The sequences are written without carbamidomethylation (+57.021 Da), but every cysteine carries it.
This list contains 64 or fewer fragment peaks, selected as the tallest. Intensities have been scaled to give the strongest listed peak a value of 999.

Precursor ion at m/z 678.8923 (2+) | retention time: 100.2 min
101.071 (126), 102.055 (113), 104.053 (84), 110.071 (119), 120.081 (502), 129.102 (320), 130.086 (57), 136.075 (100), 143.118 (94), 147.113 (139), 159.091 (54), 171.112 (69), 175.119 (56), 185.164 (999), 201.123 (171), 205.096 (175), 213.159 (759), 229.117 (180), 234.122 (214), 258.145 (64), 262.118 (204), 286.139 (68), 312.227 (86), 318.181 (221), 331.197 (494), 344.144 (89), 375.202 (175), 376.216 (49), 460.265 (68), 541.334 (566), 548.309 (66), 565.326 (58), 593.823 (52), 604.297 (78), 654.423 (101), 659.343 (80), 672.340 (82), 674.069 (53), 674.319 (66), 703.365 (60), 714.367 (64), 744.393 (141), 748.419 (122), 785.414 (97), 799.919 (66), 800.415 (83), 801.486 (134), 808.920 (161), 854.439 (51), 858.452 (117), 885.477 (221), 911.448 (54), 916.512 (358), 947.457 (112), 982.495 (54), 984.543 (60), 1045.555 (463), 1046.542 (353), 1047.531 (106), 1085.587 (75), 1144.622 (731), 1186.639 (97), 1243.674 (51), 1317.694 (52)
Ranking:
- LVVEDFLPLPSK	confident
Chemical formula: C65H105N13O18 | Precursor mass error: -0.0 ppm | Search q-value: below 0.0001 | Order not fixed by the main ion series: L1-V2, P8-L9, P10-S11
Labelled peaks: a2 (185.16); b2 (213.16); y10 (1144.62); y5 (541.33); F immonium (120.08); y3 (331.20); y9 (1045.56); y8 (916.51); y1-H2O (129.10); internal VE (229.12); internal VE-CO (201.12); y1 (147.11); y7 (801.49); E immonium (102.06); y6 (654.42); internal VED (344.14); b3 (312.23); b6 (703.37); y1-NH3 (130.09)
Probable co-eluting peptide: FGIVEGLMTTVHSITATQK [z=3] - b2 (205.10); b3 (318.18); y3 (376.22); y7 (748.42); y8 (885.48); y9 (984.54); y10 (1085.59); y11 (1186.64)

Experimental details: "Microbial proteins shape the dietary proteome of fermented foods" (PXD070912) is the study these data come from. The sample: material: tempeh; extract: SDS lysate, S-Trap tryptic peptides. Enzyme: trypsin. Mass spectrometer: Orbitrap Exploris 480. Fragmentation method: HCD.